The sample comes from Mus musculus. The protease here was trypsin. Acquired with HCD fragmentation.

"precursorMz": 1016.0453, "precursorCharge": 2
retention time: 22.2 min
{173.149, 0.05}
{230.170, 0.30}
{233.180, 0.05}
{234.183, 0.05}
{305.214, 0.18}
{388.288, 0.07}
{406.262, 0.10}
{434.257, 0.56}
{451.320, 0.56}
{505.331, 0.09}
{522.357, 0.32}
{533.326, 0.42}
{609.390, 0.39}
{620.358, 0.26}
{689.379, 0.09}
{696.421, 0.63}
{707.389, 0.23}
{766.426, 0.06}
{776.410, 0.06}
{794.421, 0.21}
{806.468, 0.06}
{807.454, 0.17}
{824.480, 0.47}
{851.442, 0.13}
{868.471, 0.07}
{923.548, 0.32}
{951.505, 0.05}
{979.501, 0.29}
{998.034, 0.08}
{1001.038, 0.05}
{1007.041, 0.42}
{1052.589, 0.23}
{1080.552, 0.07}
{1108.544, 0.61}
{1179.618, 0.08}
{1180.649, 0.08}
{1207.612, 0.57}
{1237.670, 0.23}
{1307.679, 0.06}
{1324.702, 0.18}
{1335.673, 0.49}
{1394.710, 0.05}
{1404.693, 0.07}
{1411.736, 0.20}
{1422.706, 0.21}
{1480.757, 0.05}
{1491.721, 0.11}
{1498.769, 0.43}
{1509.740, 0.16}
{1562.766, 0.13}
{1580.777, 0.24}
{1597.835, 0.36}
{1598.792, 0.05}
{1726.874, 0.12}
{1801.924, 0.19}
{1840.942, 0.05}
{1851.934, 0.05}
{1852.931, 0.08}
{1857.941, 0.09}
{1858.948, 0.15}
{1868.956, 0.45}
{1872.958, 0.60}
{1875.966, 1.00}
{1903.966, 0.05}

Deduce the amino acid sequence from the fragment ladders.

From precursor m/z 1016.0453 and charge 2+, the neutral mass comes to 2030.076 Da.

y-ion ladder, read starting at the C-terminus, from H2O plus a proton (19.018):
y1 451.320: +432.302 = K(+304.21)
y2 522.357: +71.037 = A
y3 609.390: +87.033 = S
y4 696.421: +87.031 = S
y5 824.480: +128.059 = Q
y6 923.548: +99.068 = V
y7 1052.589: +129.041 = E
y8 1180.649: +128.060 = Q
y9 1237.670: +57.021 = G
y10 1324.702: +87.032 = S
y11 1411.736: +87.034 = S
y12 1498.769: +87.033 = S
y13 1597.835: +99.066 = V
Step from the final y ion to the whole peptide (MH+): 433.25 = E with the terminal +304.21

The b ions, taken from the N-terminus, build up from a proton (1.007):
b1 434.257: +433.250 = E with the terminal +304.21
b2 533.326: +99.069 = V
b3 620.358: +87.032 = S
b4 707.389: +87.031 = S
b5 794.421: +87.032 = S
b6 851.442: +57.021 = G
b7 979.501: +128.059 = Q
b8 1108.544: +129.043 = E
b9 1207.612: +99.068 = V
b10 1335.673: +128.061 = Q
b11 1422.706: +87.033 = S
b12 1509.740: +87.034 = S
b13 1580.777: +71.037 = A
Remaining mass between the last b ion and MH+ - H2O: 432.30 = K(+304.21)

It matches (tmtpro)-EVSSSGQEVQSSAK(tmtpro), which is 2030.078 Da by calculation.

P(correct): 99%
Peak assignments:
| m/z | ion |
|---|---|
| 305.214 | whole tag |
| 406.262 | a1 |
| 434.257 | b1 |
| 451.320 | y1 |
| 505.331 | a2 |
| 522.357 | y2 |
| 533.326 | b2 |
| 609.390 | y3 |
| 620.358 | b3 |
| 689.379 | b4-H2O |
| 696.421 | y4 |
| 707.389 | b4 |
| 766.426 | a5 |
| 776.410 | b5-H2O |
| 794.421 | b5 |
| 806.468 | y5-H2O |
| 807.454 | y5-NH3 |
| 824.480 | y5 |
| 851.442 | b6 |
| 923.548 | y6 |
| 951.505 | a7 |
| 979.501 | b7 |
| 1007.041 | p-H2O++ |
| 1052.589 | y7 |
| 1080.552 | a8 |
| 1108.544 | b8 |
| 1179.618 | a9 |
| 1180.649 | y8 |
| 1207.612 | b9 |
| 1237.670 | y9 |
| 1307.679 | y10-NH3 |
| 1324.702 | y10 |
| 1335.673 | b10 |
| 1394.710 | y11-NH3 |
| 1404.693 | b11-H2O |
| 1411.736 | y11 |
| 1422.706 | b11 |
| 1480.757 | y12-H2O |
| 1491.721 | b12-H2O |
| 1498.769 | y12 |
| 1509.740 | b12 |
| 1562.766 | b13-H2O |
| 1580.777 | b13 |
| 1597.835 | y13 |